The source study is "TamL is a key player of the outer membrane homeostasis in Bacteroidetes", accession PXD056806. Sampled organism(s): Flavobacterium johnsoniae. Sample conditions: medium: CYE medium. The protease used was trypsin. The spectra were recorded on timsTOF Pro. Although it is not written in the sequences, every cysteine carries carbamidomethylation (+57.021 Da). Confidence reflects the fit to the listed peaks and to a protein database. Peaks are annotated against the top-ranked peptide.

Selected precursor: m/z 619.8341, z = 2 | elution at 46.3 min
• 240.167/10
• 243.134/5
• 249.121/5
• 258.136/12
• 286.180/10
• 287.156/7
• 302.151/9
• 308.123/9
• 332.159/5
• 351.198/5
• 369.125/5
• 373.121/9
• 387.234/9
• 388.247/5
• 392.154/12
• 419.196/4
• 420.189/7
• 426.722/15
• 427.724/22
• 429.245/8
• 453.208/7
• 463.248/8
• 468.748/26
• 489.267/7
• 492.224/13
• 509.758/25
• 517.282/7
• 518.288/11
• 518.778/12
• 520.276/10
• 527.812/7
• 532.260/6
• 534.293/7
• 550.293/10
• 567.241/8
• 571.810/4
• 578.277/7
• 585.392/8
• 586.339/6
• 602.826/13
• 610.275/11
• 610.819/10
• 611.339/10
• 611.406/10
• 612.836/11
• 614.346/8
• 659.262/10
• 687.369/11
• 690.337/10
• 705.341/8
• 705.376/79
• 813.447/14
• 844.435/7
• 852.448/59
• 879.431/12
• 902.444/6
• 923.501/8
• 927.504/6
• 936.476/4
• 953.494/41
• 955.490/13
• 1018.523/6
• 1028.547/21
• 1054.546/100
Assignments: 1054.546 -> y9 | 705.376 -> y6 | 852.448 -> y7 | 953.494 -> y8 | 426.722 -> y7++ | 518.778 -> y9-H2O++ | 687.369 -> y6-H2O | 286.180 -> b3 | 534.293 -> b5 | 243.134 -> int EI | 936.476 -> y8-NH3
Call: AITTFSTEIQK
ID confidence: probable
Molecular formula: C55H91N13O19; Monoisotopic mass: 1237.6554 Da; Precursor mass error: -1.4 ppm; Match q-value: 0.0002; Source protein: Uncharacterized protein (Fjoh_4288, A5FBW9); Protein's organism: Flavobacterium johnsoniae; Measured neutral mass: 1237.654 Da